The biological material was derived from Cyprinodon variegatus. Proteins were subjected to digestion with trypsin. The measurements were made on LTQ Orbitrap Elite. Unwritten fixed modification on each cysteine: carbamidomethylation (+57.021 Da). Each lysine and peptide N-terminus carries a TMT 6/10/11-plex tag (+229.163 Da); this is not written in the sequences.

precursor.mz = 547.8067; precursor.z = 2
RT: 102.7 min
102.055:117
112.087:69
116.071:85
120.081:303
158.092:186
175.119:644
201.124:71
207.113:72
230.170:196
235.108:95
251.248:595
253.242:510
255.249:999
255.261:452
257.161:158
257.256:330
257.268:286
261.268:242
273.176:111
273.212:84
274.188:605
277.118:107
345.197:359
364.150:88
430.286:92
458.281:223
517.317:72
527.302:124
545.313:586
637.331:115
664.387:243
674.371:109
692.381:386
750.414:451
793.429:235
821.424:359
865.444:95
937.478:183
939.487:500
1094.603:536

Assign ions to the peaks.
175.119: y1, 274.188: y2, 637.331: y5, 750.414: y6, 345.197: b1, 458.281: b2, 545.313: b3, 692.381: b4, 821.424: b5, 158.092: y1-NH3, 257.161: y2-NH3, 527.302: b3-H2O, 674.371: b4-H2O, 430.286: a2, 517.317: a3, 664.387: a4, 793.429: a5, 1094.603: precursor, 201.124: internal-LS, 207.113: internal-SF-CO, 235.108: internal-SF, 277.118: internal-FE, 364.150: internal-SFE, 102.055: imm E, 112.087: imm R-NH3, 120.081: imm F, 230.170: whole tag

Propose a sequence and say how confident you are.
DLSFEVR
Probability: 99%

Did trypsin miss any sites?
None present.